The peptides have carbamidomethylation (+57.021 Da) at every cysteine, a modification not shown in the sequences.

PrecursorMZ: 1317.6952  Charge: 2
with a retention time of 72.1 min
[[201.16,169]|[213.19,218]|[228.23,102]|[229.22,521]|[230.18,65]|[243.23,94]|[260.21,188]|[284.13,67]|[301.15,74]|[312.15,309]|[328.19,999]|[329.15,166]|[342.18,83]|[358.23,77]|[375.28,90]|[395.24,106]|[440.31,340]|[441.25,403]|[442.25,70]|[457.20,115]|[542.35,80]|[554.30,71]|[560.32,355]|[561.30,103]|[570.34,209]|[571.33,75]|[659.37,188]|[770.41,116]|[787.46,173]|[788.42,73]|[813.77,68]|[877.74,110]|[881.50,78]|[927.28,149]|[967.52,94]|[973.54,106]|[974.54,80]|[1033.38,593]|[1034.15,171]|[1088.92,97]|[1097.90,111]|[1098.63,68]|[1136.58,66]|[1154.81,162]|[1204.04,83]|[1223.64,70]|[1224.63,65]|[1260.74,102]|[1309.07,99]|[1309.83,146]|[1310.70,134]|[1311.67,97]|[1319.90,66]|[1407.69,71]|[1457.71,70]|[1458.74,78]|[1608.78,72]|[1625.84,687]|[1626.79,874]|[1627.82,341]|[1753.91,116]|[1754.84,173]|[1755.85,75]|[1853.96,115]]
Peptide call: DLVIEPDVKPAFSSYSVQVGQDLK
Conf.: 90%
Molecular formula: C119H188N28O39; Theoretical neutral mass: 2633.3588 Da; Mass error: +6.5 ppm; Explained intensity: 60%; Bonds covered: 17 of 23; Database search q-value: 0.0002; Protein match: Titin (TTN, Q8WZ42); Location: 24152-24175; Precursor neutral mass: 2633.376 Da
Peak labels: 201.16: a2 | 229.22: b2 | 243.23: y2-NH3 | 260.21: y2 | 328.19: b3 | 358.23: y3-NH3 | 375.28: y3 | 441.25: b4 | 442.25: b4+i | 542.35: a5 or y5-H2O | 560.32: y5 | 561.30: y5+i | 570.34: b5 | 571.33: b5+i | 659.37: y6 | 770.41: y7-NH3 | 787.46: y7 | 788.42: y7+i | 813.77: y15^2 | 877.74: y16^2 | 881.50: b8 | 927.28: y17^2 | 973.54: y9 | 974.54: y9+i | 1033.38: y19^2 | 1097.90: y20^2 | 1136.58: y10 | 1223.64: y11 | 1224.63: y11+i | 1310.70: y12 | 1311.67: y12+i | 1457.71: y13 | 1458.74: y13+i | 1608.78: y15-NH3 | 1625.84: y15 | 1753.91: y16

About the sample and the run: The sample derives from Homo sapiens. The digest was prepared with trypsin. The instrument in this experiment was Orbitrap Fusion Lumos; ions were fragmented by HCD. Fragment tolerance: 0.5 m/z.